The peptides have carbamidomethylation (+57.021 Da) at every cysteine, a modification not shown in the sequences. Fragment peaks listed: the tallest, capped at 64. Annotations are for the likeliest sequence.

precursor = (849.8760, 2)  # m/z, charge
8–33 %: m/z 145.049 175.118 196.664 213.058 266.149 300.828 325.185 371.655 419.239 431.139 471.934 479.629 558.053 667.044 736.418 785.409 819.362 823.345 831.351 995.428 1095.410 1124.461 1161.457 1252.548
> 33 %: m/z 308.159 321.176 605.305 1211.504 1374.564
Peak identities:
- y1 +R, 175.118
- y7, 823.345
- y9 +TA, 995.428
- y10 +E, 1124.461
- y11 +S, 1211.504
- y12 +Y, 1374.564
- b3 +NPI, 325.185
- b3-NH3, 308.159
Suggested sequence: NPIYSETAAYGH(+15.99)M(+15.99)GR
ID confidence: very weak
Other candidates: none close

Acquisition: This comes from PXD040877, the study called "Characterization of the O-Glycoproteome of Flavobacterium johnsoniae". The biological source of the sample is Flavobacterium johnsoniae UW101. Conditions of this sample: strain: UW101; material: soluble fraction; extract: SDS-PAGE gel bands, trypsin digest. The digesting enzyme was trypsin. Spectra from Orbitrap Fusion Lumos.